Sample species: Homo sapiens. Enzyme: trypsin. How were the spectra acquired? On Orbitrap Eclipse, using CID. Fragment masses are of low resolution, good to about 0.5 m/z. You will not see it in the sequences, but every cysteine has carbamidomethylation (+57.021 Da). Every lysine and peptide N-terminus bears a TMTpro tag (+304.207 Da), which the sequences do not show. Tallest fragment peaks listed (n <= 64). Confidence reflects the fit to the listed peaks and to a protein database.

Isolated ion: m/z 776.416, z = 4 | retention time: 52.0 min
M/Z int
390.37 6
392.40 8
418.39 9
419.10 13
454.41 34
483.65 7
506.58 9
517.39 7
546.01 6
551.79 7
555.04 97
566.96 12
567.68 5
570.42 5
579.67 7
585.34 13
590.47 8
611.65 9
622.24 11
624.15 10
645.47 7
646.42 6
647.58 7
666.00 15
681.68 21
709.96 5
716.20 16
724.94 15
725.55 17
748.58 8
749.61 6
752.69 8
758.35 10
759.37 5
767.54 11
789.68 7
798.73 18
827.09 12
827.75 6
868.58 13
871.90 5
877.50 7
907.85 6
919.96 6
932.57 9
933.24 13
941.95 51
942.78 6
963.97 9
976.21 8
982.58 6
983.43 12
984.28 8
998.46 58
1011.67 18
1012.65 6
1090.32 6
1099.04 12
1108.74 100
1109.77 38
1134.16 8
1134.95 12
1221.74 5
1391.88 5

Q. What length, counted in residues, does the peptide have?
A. It has 22 residues.

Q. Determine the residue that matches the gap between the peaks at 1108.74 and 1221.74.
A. Gap of 113.00 observed, consistent with residue mass 113.08 for leucine or isoleucine (L/I).

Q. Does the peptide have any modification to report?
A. The answer is no.

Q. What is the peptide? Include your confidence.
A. {"KVAPQNDSFGTQLPPMHQQQSR": "near certain"}

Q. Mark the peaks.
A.
y3: 390.37
y6^2: 392.40
b2^2: 419.10
b3^2: 454.41
y8^2: 506.58
y9^2: 555.04
b5^2: 566.96
y10^2: 611.65
b6^2: 624.15
b7^2: 681.68
b8^2: 724.94
b9^2: 798.73
b10^2: 827.09
b11-18^2: 868.58
b11^2: 877.50
y16-18^2: 919.96
b12-18^2: 932.57
b12^2: 941.95
b13^2: 998.46
y8: 1011.67
y8 M+1: 1012.65
y9: 1108.74
y9 M+1: 1109.77
y20^2: 1134.16
y10: 1221.74

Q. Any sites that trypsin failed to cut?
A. Yes; the enzyme missed 1, after K1.

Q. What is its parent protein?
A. Far upstream element-binding protein 1 (FUBP1, Q96AE4), residues 77 to 98.

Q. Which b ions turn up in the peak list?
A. b2, b3, b5, b6, b7, b8, b9, b10, b11, b12 and b13.

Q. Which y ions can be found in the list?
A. y3, y6, y8, y9, y10 and y20.